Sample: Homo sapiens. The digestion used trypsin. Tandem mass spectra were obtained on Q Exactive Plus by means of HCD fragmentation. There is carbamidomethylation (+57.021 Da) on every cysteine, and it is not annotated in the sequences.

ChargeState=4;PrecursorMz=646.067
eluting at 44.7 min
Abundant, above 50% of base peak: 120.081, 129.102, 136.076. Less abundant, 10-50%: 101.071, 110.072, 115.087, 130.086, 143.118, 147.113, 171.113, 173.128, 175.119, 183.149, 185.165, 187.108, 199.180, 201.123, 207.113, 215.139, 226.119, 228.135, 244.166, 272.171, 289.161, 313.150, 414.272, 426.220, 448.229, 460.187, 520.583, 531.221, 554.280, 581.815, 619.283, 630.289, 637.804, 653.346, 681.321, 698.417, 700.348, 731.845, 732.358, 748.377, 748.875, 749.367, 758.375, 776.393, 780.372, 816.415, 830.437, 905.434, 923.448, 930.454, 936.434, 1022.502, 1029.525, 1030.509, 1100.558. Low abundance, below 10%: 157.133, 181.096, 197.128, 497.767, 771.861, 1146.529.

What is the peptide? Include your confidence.
KKDSETSFVPTNM[Oxidation]AVNYVQHNR
Reliability: 0.99

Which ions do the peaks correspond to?
101.071 (imm(Q)); 110.072 (imm(H)); 120.081 (imm(F)); 129.102 (b2 2+); 136.076 (imm(Y)); 143.118 (internal AV-CO); 171.113 (internal AV); 175.119 (y1); 197.128 (internal VP); 228.135 (internal VQ); 289.161 (y2); 313.150 (internal PTN); 426.220 (y3); 460.187 (internal PTNM[Oxidation]); 520.583 (y13 3+); 531.221 (internal PTNM[Oxidation]A); 554.280 (y4); 630.289 (internal PTNM[Oxidation]AV); 653.346 (y5); 681.321 (y11 2+); 731.845 (y12 2+); 748.377 (y13-CH4SO 2+); 748.875 (y13-CH4SO 2+ 13C); 771.861 (y13-NH3 2+); 780.372 (y13 2+); 816.415 (y6); 905.434 (b8-H2O); 923.448 (b8); 930.454 (y7); 1029.525 (y8); 1100.558 (y9)

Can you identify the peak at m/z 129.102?
The peak at m/z 129.102 comes from b2 2+, that is, the first 2 residues (KK), charge 2+.